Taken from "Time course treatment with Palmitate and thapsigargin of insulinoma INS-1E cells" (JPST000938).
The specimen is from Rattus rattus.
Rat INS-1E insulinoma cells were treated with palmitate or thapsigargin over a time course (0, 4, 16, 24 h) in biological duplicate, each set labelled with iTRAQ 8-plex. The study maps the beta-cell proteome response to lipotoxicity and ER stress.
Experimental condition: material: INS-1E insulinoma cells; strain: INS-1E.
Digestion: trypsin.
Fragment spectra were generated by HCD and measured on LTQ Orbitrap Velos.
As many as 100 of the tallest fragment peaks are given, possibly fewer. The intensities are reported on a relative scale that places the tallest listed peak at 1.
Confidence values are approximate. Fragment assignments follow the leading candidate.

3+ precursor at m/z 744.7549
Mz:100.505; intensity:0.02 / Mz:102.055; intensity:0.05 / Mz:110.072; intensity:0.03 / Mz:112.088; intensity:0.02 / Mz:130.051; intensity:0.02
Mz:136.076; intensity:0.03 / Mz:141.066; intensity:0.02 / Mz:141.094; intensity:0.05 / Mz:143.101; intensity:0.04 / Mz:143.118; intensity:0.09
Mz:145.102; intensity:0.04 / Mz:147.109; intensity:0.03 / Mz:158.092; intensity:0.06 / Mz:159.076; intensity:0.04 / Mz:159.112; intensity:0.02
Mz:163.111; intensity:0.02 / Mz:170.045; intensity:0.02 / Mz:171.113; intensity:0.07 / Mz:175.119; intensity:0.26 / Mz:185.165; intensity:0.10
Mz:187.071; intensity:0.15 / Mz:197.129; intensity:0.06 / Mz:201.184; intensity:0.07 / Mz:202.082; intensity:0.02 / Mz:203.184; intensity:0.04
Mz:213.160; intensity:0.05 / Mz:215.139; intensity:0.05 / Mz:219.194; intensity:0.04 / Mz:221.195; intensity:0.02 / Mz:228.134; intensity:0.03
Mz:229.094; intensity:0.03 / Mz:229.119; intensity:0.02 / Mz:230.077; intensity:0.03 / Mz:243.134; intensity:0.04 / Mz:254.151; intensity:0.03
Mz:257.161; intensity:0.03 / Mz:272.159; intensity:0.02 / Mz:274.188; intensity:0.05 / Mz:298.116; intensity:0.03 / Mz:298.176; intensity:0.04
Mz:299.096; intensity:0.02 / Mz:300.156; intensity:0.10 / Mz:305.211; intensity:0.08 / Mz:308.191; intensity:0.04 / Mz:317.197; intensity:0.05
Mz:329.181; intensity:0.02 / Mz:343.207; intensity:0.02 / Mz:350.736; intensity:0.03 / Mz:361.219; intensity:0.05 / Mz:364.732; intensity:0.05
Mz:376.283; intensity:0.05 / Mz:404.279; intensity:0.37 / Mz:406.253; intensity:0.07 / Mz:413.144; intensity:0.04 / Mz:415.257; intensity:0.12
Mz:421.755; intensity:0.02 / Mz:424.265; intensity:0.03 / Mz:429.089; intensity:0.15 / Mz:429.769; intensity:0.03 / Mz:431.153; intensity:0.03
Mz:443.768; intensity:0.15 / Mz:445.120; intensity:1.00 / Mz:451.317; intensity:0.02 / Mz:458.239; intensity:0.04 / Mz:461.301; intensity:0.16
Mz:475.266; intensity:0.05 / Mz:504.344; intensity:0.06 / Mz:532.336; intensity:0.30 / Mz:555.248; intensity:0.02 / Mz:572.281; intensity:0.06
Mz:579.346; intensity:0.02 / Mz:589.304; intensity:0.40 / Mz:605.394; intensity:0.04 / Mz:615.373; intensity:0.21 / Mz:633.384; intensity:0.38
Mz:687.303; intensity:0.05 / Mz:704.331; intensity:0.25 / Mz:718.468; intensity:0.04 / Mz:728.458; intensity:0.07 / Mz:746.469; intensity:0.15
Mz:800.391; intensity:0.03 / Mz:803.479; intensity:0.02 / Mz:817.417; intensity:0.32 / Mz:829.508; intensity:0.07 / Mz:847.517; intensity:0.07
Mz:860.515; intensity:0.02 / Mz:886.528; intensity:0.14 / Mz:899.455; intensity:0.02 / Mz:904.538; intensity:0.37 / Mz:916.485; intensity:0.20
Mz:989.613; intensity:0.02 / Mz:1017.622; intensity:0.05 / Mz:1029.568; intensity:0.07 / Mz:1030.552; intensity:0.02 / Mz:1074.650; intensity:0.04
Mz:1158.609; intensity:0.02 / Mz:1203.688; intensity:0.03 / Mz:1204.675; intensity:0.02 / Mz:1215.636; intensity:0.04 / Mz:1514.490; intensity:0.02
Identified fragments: 175.119 [y1], 274.188 [y2], 361.219 [y3], 475.266 [y4], 589.304 [y5], 704.331 [y6], 817.417 [y7], 916.485 [y8], 1029.568 [y9], 1158.609 [y10], 1215.636 [y11], 404.279 [b1], 461.301 [b2], 532.336 [b3], 633.384 [b4], 746.469 [b5], 847.517 [b6], 904.538 [b7], 1017.622 [b8], 1074.650 [b9], 1203.688 [b10], 158.092 [y1-NH3], 257.161 [y2-NH3], 343.207 [y3-H2O], 458.239 [y4-NH3], 572.281 [y5-NH3], 687.303 [y6-NH3], 800.391 [y7-NH3], 899.455 [y8-NH3], 615.373 [b4-H2O], 728.458 [b5-H2O], 829.508 [b6-H2O], 886.528 [b7-H2O], 376.283 [a1], 504.344 [a3], 605.394 [a4], 718.468 [a5], 141.066 [int TG-H2O], 143.118 [int GI-CO], 159.076 [int TG], 171.113 [int GI], 185.165 [int LV-CO], 187.071 [int GE], 197.129 [int TL-H2O], 202.082 [int NS], 213.160 [int LV], 215.139 [int TL], 228.134 [int GIG], 229.094 [int NN], 229.119 [int LD], 230.077 [int DN], 243.134 [int EL], 254.151 [int LTG-H2O], 272.159 [int LTG], 300.156 [int IGE], 329.181 [int TGIG], 431.153 [int DNNS], 102.055 [imm E], 112.088 [imm R-NH3], 305.211 [cleaved tag], 1204.675 [b10 13C]
Putative peptide: (+304.21)-VGATLTGIGELVLDNNSVR
Conf.: 0.99
Competing matches: -
PTMs: an iTRAQ 8-plex tag on the N-terminus | Elemental formula: C89[13C]7H166N27[15N]O32 | Calculated monoisotopic mass: 2231.2428 Da | Error: +0.0 ppm | Cleavages seen: 18 of 18 | Protein: Mitochondrial ubiquitin ligase activator of NFKB 1 (Mul1, A6ITH8) | Residues: 194-212 | Measured neutral mass: 2231.243 Da | Order not shown by the fragments: none